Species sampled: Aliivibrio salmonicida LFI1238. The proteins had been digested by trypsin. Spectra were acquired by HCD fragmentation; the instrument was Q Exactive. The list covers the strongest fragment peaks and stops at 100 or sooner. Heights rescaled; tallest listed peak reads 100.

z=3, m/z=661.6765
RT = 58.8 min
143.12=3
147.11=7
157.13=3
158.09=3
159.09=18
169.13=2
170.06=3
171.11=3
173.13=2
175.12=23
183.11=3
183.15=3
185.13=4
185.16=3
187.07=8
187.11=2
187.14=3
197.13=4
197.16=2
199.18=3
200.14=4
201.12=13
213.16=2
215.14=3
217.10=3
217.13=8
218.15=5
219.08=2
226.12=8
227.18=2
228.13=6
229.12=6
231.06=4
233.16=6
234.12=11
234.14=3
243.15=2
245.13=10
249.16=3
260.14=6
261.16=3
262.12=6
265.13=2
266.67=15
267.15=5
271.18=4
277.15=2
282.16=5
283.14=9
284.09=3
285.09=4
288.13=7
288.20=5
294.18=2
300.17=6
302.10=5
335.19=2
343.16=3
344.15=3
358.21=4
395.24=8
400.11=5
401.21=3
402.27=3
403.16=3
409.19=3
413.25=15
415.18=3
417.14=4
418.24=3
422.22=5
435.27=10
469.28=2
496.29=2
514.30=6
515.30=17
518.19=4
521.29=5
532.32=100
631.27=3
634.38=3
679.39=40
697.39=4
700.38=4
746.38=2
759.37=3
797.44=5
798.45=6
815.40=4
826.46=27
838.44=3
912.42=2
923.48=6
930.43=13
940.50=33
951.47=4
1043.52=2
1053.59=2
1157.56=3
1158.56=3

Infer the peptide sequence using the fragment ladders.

A neutral mass of 1982.008 Da follows from the precursor at m/z 661.6765 with charge 3+.

We read the y series from the C-terminus, starting from water plus a proton (19.018):
y1 175.12: +156.10 = R
y2 288.20: +113.08 = L/I
y3 435.27: +147.07 = F
y4 532.32: +97.05 = P
y5 679.39: +147.07 = F
y6 826.46: +147.07 = F
y7 940.50: +114.04 = N
y8 1053.59: +113.09 = L/I
Delta (MH+ - last y): 929.42 = an unresolved gap

b series, N-terminal residue first, counted from a proton (1.007):
b(n) 300.17: +299.16 = a gap, perhaps L/I + W
b(n) 413.25: +113.08 = L/I
b(n) 514.30: +101.05 = T
b(n) 700.38: +186.08 = W
b(n) 815.40: +115.02 = D
b(n) 930.43: +115.03 = D
b(n) 1043.52: +113.09 = L/I
b(n) 1157.56: +114.04 = N

So far the sequence reads (299.16 Da)LTWDDLNFFPFLR, with masses in place of the unread parts. L is written for L/I.

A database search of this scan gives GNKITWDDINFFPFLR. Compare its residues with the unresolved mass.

The gap of 299.16 is GNK, calculated 299.159.
The whole peptide comes to 1982.005 Da, against 1982.008 measured.

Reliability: 99%
Peak labels: y1-17 at 158.09 | imm W at 159.09 | y1 at 175.12 | internal IT-28 at 187.14 | internal IT-18 at 197.13 | internal IN-28 at 200.14 | internal DI-28 at 201.12 | internal IT at 215.14 | internal FP-28 at 217.13 | internal IN at 228.13 | internal DI at 229.12 | internal DD at 231.06 | internal FL-28 at 233.16 | internal NF-28 at 234.12 | internal NK at 243.15 | internal FP at 245.13 | internal TW-28 at 260.14 | internal FL at 261.16 | internal NF at 262.12 | y4^2 at 266.67 | y2-17 at 271.18 | b3-18 at 282.16 | b3-17 at 283.14 | internal TW at 288.13 | y2 at 288.20 | b3 at 300.17 | internal DIN at 343.16 | internal DDI at 344.15 | internal PFL at 358.21 | b4-18 at 395.24 | internal ITW at 401.21 | internal TWD at 403.16 | internal NFF at 409.19 | b4 at 413.25 | internal WDD at 417.14 | y3-17 at 418.24 | y3 at 435.27 | b5-18 at 496.29 | b5 at 514.30 | y4-17 at 515.30 | internal TWDD at 518.19 | y4 at 532.32 | y5 at 679.39 | b6 at 700.38 | b7 at 815.40 | y6 at 826.46 | b8-18 at 912.42 | y7-17 at 923.48 | b8 at 930.43 | y7 at 940.50 | b9 at 1043.52 | y8 at 1053.59 | b10 at 1157.56 | b10 iso1 at 1158.56